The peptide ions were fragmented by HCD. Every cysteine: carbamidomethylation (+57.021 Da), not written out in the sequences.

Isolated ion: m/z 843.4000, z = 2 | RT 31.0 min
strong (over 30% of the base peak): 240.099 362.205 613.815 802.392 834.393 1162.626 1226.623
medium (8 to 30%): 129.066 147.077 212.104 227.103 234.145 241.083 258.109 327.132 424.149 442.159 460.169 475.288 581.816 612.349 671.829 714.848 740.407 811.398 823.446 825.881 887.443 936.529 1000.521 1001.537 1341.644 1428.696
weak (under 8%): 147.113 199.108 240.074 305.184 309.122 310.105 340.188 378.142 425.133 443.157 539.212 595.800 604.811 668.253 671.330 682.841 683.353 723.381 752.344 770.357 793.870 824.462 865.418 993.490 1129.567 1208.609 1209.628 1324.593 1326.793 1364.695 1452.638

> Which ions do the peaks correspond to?
y1+ 147.113; y2+ 234.145; y3+ 305.184; y4+ 362.205; y5+ 475.288; y6+ 612.349; y7+ 740.407; y8+ 887.443; y9+ 1000.521; y10+ 1129.567; y11+ 1226.623; y11++ 613.815; y12+ 1341.644; y12++ 671.330; y13+ 1428.696; y13++ 714.848; b2+ 258.109; b4+ 460.169; b11+ 1324.593; b13+ 1452.638; y7-NH3+ 723.381; y8-CH4SO+ 823.446; y9-CH4SO+ 936.529; y11-CH4SO+ 1162.626; y11-H2O+ 1208.609; y11-CH4SO++ 581.816; y11-H2O++ 604.811; y13-CH4SO++ 682.841; y14-NH3++ 770.357; b2-H2O+ 240.099; b2-NH3+ 241.083; b3-H2O+ 327.132; b4-H2O+ 442.159; b5-H2O+ 539.212; b6-H2O+ 668.253; p-CH4SO++ 811.398; p-H2O++ 834.393; int GA 129.066; int PE-CO 199.108; int PE 227.103; int PEL 340.188; int PELM[+15.9949]QH 752.344

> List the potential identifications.
EQSDPELM[+15.9949]QHLGASK (confidence 99%)

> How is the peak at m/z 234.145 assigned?
The ion y2+ gives the peak at m/z 234.145; it corresponds to the last 2 residues (SK), charge 1+.

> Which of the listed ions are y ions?
y1, y2, y3, y4, y5, y6, y7, y8, y9, y10, y11, y12 and y13.